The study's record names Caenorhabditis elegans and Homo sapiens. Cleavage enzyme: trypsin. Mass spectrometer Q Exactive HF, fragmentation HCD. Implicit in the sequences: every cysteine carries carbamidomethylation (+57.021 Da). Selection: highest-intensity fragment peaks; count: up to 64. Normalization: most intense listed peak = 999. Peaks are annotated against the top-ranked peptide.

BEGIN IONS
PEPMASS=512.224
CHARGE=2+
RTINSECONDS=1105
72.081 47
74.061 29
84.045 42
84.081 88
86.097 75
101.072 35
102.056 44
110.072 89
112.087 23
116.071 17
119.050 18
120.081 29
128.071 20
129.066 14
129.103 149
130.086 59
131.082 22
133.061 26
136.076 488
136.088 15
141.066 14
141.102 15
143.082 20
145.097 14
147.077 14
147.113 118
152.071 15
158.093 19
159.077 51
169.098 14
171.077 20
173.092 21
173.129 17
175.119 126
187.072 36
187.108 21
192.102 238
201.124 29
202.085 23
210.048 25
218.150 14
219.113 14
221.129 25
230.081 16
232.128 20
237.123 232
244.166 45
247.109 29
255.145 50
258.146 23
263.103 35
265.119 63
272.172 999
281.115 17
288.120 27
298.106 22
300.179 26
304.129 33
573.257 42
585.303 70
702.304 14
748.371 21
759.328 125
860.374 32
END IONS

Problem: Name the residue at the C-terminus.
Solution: Arginine, R.

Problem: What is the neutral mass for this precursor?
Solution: 1022.433 Da, calculated as (m/z − 1.00728) × 2.

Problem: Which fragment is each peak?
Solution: y1 +R = 175.119 | y2 +P = 272.172 | y5 +ADD = 573.257 | y6 +E = 702.304 | y7 +G = 759.328 | y8 +T = 860.374 | b2 +YT = 265.119 | y1-NH3 = 158.093 | y2-NH3 = 255.145 | b2-H2O = 247.109 | b3-H2O = 304.129 | a2 = 237.123 | internal-TG-CO = 131.082 | internal-TG-H2O = 141.066 | internal-TG = 159.077 | internal-GE = 187.072 | internal-TGE = 288.120 | imm. T = 74.061 | imm. E-H2O = 84.045 | imm. E = 102.056 | imm. R-NH3 = 112.087 | imm. Y = 136.076

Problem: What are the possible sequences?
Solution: YTGEADDPR 0.99